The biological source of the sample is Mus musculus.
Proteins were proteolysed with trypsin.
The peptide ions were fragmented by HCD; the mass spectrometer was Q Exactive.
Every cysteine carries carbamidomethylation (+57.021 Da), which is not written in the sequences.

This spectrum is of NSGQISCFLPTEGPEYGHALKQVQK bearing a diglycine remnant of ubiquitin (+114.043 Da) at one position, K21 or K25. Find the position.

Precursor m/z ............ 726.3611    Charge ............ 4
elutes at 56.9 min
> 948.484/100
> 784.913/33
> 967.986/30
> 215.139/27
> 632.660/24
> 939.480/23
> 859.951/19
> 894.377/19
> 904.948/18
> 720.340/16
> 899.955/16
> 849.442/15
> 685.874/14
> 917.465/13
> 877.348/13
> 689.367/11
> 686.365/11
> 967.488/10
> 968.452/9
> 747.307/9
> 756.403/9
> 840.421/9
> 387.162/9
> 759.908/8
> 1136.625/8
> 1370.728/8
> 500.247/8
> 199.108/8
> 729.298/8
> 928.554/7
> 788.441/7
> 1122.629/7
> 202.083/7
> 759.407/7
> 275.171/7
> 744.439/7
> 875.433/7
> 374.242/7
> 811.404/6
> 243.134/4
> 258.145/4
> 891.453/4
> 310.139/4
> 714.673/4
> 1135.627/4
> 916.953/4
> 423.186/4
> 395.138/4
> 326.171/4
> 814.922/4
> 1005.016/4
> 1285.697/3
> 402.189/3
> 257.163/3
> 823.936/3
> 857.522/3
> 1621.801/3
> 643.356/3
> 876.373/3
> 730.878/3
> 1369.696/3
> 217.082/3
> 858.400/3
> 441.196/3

K21 accounts for y2 at 275.171 and y3 at 374.242, which K25 cannot do. Site assignment: K21 (NSGQISCFLPTEGPEYGHALK[GG]QVQK).

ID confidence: very high
Interpreted peaks: 948.48: y16^2; 784.91: y13^2; 632.66: y16^3; 939.48: y16-18^2; 894.38: b8; 899.96: y15^2; 849.44: y14^2; 877.35: b8-17; 747.31: b7; 756.40: y12^2; 840.42: y14-18^2; 387.16: b4; 500.25: b5; 199.11: internal-PT; 729.30: b7-18; 928.55: y7; 1122.63: y9; 202.08: b2; 275.17: y2; 744.44: y5; 374.24: y3; 258.15: y2-17; 891.45: y15-17^2; 395.14: internal-SCF; 1005.02: y17^2; 1285.70: y10; 257.16: y2-18; 857.52: y6; 643.36: y10^2; 876.37: b8-18